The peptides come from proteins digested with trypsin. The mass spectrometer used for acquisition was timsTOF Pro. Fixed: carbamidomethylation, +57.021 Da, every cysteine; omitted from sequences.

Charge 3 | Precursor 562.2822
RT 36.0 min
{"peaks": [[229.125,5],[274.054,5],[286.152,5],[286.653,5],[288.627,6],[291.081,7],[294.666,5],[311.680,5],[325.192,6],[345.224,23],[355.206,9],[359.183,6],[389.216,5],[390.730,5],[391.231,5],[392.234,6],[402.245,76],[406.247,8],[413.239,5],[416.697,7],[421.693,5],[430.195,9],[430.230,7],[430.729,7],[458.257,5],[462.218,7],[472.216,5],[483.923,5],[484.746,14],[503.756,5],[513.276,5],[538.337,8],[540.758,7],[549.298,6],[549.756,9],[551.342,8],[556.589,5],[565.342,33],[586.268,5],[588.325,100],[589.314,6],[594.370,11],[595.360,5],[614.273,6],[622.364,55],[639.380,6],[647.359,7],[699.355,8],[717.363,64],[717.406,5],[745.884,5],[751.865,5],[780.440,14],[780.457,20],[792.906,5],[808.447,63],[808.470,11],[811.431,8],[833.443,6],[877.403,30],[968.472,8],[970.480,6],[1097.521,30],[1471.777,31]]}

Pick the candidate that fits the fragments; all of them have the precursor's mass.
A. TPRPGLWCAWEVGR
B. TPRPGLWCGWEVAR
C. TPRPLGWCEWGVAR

C, namely TPRPLGWCEWGVAR. Ion types: b and y; matched: 8 for A, 9 for B and 14 for C.

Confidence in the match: very high
Annotation: 345.22 -> y3, 402.25 -> y4, 588.33 -> y5, 294.67 -> y5²⁺, 717.36 -> y6, 359.18 -> y6²⁺, 877.40 -> y7, 355.21 -> b3, 565.34 -> b5, 622.36 -> b6, 808.45 -> b7, 968.47 -> b8, 484.75 -> b8²⁺, 1097.52 -> b9, 286.15 -> y5-NH3²⁺, 699.36 -> y6-H2O, 430.20 -> y7-H2O²⁺, 540.76 -> b9-NH3²⁺, 594.37 -> a6, 472.22 -> EWGV internal, 614.27 -> PLGWC internal